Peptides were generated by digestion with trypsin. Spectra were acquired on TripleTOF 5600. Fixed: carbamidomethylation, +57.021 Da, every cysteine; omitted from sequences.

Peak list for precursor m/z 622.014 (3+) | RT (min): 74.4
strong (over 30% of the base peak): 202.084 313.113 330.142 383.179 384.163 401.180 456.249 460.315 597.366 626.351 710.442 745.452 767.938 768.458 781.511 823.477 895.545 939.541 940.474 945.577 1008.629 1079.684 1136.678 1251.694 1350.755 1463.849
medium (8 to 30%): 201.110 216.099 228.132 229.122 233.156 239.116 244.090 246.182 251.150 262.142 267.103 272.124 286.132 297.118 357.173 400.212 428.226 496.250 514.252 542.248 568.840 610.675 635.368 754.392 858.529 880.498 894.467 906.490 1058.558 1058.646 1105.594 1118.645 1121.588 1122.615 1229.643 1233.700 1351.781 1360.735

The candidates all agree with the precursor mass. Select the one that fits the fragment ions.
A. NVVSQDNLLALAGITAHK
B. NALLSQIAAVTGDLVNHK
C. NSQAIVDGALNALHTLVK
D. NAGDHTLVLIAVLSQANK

NSQAIVDGALNALHTLVK, candidate C.

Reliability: 99%
Peaks accounted for: 202.084 (b(2)) | 216.099 (internal SQ) | 228.132 (internal LN) | 244.090 (internal DGA) | 246.182 (y(2)) | 251.150 (internal LH) | 272.124 (internal VDG) | 313.113 (b(3)-NH3) | 330.142 (b(3)) | 357.173 (internal DGAL) | 401.180 (b(4)) | 460.315 (y(4)) | 496.250 (b(5)-H2O) | 568.840 (y(11)^2) | 597.366 (y(5)) | 626.351 (y(12)^2) | 710.442 (y(6)) | 767.938 (y(15)^2) | 823.477 (y(16)-NH3^2) | 895.545 (y(8)) | 1008.629 (y(9)) | 1136.678 (y(11)) | 1233.700 (y(12)-H2O) | 1251.694 (y(12)) | 1350.755 (y(13)) | 1463.849 (y(14))